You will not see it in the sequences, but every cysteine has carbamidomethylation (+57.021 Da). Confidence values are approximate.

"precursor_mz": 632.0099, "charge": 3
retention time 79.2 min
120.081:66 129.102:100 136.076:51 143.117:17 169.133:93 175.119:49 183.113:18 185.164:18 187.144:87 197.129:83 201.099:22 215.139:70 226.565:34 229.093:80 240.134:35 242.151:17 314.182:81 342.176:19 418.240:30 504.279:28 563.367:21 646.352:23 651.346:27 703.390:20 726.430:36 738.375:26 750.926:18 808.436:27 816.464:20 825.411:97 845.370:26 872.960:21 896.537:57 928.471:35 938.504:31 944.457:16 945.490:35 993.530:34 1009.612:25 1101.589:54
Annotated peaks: {"y1+": 175.119, "y4+": 504.279, "y5+": 651.346, "y6+": 738.375, "y7+": 825.411, "y8+": 938.504, "a2+": 215.139, "F immonium": 120.081}
Match: EILTKEELISSFSLER
Est. probability: 90%
PTMs: none
Molecular formula: C84H140N20O29
Calculated monoisotopic mass: 1893.0095 Da
Precursor error: -0.9 ppm
Intensity explained: 24%
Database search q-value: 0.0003
Precursor neutral mass: 1893.008 Da

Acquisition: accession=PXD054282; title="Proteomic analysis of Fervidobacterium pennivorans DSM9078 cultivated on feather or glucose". The biological source of the sample is Fervidobacterium pennivorans DSM 9078. Sample conditions: strain: DSM 9078; genome: CP003260. Peptides were produced with trypsin as the protease. The instrument was Orbitrap Exploris 480.